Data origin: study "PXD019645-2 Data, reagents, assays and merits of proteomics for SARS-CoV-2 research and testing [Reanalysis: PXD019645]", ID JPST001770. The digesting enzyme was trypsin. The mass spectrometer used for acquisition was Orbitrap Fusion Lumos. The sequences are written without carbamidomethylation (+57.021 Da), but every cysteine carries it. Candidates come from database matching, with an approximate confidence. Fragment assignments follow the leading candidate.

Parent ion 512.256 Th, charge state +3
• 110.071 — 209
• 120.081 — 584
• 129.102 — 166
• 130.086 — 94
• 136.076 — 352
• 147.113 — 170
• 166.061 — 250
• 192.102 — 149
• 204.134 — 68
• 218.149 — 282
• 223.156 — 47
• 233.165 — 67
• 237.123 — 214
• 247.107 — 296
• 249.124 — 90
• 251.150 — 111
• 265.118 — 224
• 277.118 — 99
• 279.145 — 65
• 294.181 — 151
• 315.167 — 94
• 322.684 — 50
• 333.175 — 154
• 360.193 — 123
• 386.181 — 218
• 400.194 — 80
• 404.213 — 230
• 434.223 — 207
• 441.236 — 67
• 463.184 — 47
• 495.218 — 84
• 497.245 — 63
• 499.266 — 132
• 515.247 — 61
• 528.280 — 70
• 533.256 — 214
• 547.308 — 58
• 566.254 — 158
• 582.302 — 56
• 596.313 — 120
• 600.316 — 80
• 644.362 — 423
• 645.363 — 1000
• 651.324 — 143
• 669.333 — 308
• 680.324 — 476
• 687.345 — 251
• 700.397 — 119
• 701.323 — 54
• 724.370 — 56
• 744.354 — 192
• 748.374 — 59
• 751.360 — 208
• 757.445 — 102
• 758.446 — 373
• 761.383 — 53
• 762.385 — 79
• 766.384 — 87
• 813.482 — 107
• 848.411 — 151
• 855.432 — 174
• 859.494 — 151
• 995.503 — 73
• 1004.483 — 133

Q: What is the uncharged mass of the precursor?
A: 1533.746 Da = 3 × (m/z − 1.00728).

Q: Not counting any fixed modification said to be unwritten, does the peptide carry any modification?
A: No, nothing to report.

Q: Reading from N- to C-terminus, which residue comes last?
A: It is lysine (K).

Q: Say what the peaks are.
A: 147.113 [y1 +K], 218.149 [y2 +A], 333.175 [y3 +D], 404.213 [y4 +A], 533.256 [y5 +E], 680.324 [y6 +F], 751.360 [y7 +A], 848.411 [y8 +P], 249.124 [b2 +TF], 386.181 [b3 +H], 499.266 [b4 +L], 600.316 [b5 +T], 687.345 [b6 +S], 855.432 [b8 +PA], 129.102 [y1-18], 130.086 [y1-17], 315.167 [y3-18], 515.247 [y5-18], 582.302 [b5-18], 669.333 [b6-18], 766.384 [b7-18], 463.184 [int. FEAD], 110.071 [immonium H], 120.081 [immonium F]

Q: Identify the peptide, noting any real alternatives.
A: TFHLTSPAFEADAK (0.99)

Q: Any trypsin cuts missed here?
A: Missed sites: 0.

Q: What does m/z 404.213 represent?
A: m/z 404.213: y4, the last 4 residues (ADAK), charge 1+.